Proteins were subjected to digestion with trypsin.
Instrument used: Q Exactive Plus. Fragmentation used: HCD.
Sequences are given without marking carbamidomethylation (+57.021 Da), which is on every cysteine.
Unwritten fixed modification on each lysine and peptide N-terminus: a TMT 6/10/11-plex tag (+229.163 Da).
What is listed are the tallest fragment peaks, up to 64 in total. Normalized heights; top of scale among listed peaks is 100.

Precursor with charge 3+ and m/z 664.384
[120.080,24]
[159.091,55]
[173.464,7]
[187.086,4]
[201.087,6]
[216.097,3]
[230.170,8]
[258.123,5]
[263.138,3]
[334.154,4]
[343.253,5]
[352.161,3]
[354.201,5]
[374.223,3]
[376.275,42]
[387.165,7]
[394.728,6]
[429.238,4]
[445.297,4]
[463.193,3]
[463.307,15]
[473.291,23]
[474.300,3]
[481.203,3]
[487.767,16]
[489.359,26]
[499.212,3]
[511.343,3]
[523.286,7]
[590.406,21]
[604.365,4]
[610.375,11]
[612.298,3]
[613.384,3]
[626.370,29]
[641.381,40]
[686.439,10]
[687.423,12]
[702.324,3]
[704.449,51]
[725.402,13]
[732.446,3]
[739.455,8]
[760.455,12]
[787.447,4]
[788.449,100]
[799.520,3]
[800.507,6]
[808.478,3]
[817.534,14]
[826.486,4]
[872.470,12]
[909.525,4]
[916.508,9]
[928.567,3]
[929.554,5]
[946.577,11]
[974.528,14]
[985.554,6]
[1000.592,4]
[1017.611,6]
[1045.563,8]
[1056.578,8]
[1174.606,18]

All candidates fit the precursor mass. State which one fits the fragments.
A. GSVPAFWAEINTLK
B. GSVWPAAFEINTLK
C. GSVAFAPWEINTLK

Option: A; peptide: GSVPAFWAEINTLK.

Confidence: 0.99
Fragment annotation:
- imm F, 120.080
- imm W, 159.091
- internal AE, 201.087
- internal NT, 216.097
- intact tag, 230.170
- internal WA, 258.123
- internal FW, 334.154
- b2, 374.223
- y1, 376.275
- internal WAE, 387.165
- a3, 445.297
- b3, 473.291
- y2, 489.359
- y3, 590.406
- a5, 613.384
- b5, 641.381
- y4-H2O, 686.439
- y4-NH3, 687.423
- internal PAFWAE, 702.324
- y4, 704.449
- a6, 760.455
- b6, 788.449
- y5-H2O, 799.520
- y5-NH3, 800.507
- y5, 817.534
- y6-H2O, 928.567
- y6-NH3, 929.554
- y6, 946.577
- b7, 974.528
- y7-NH3, 1000.592
- y7, 1017.611
- b8, 1045.563
- b9, 1174.606